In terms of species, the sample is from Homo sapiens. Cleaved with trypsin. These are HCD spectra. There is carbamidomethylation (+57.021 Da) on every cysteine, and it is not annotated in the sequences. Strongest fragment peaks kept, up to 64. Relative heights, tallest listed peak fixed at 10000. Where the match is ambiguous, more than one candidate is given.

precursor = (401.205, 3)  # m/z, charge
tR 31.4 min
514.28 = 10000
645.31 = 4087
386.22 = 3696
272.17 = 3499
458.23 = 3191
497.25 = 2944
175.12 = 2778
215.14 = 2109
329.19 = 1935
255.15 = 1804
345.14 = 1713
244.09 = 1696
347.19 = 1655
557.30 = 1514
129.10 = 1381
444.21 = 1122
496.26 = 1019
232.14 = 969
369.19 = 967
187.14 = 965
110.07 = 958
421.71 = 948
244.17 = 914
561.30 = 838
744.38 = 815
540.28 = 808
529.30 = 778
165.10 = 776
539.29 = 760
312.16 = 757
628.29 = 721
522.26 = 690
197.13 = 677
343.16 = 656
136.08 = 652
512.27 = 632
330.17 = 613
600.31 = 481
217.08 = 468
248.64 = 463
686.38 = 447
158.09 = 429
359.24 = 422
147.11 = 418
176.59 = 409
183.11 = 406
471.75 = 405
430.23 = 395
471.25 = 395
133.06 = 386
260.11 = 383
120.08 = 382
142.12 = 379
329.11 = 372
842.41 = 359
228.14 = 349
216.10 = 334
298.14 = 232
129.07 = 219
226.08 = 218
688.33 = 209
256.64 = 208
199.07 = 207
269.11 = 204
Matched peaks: {"175.12": "y1 +R", "272.17": "y2 +P", "386.22": "y3 +N", "514.28": "y4 +Q", "645.31": "y5 +M", "215.14": "b2 +LT", "330.17": "b3 +D", "458.23": "b4 +Q", "557.30": "b5 +V", "688.33": "b6 +M", "158.09": "y1-NH3", "255.15": "y2-NH3", "369.19": "y3-NH3", "496.26": "y4-H2O", "497.25": "y4-NH3", "628.29": "y5-NH3", "197.13": "b2-H2O", "312.16": "b3-H2O", "539.29": "b5-H2O", "187.14": "a2", "430.23": "a4", "529.30": "a5", "199.07": "int(TD-H2O)", "216.10": "int(DQ-CO)", "217.08": "int(TD)", "228.14": "int(QV)", "244.09": "int(DQ)", "260.11": "int(MQ)", "343.16": "int(DQV)", "345.14": "int(TDQ)", "444.21": "int(TDQV)"}
Matches:
#1 LTDQVMQNPR	99%
Modified residues: none | Chemical formula: C49H84N16O17S | Calculated monoisotopic mass: 1200.5921 Da | From protein: Nucleosome assembly protein 1-like 4 (NAP1L4, Q99733) | Protein's organism: Homo sapiens | Order not shown by the fragments: L1-T2